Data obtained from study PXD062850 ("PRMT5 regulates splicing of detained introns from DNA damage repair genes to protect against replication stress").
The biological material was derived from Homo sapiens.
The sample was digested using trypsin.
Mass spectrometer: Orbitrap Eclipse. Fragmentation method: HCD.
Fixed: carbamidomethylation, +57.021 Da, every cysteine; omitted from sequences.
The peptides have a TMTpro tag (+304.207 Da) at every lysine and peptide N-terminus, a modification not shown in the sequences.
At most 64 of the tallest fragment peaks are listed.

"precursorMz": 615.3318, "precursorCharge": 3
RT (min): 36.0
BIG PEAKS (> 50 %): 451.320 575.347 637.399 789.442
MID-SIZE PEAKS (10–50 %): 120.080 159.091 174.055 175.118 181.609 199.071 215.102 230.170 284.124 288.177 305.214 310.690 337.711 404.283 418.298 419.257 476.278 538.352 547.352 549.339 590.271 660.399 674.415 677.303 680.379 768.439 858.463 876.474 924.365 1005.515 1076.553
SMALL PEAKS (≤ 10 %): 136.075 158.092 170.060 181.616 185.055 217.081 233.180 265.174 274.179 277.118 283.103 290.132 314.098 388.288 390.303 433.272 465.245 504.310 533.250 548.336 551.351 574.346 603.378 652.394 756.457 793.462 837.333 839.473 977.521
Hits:
#1 NGVVDSEAMWK | very strong, 99%
PTMs: only the fixed ones
Monoisotopic mass: 1842.9795 Da
Intensity explained: 57%
Cleavages seen: 10 of 10
Protein's organism: Homo sapiens
Precursor neutral mass: 1842.974 Da
Residues whose order the peaks leave open: none
Identified fragments: {"y1 +K": 451.320, "y2 +W": 637.399, "y3 +M": 768.439, "y4 +A": 839.473, "b1 +N": 419.257, "b2 +G": 476.278, "b3 +V": 575.347, "b4 +V": 674.415, "b5 +D": 789.442, "b6 +S": 876.474, "b7 +E": 1005.515, "b8 +A": 1076.553, "y2-NH3²⁺": 310.690, "b6-H2O": 858.463, "a3": 547.352, "a7": 977.521, "SE-H2O internal": 199.071, "VD internal": 215.102, "SE internal": 217.081, "Imm-W": 159.091, "intact tag": 305.214}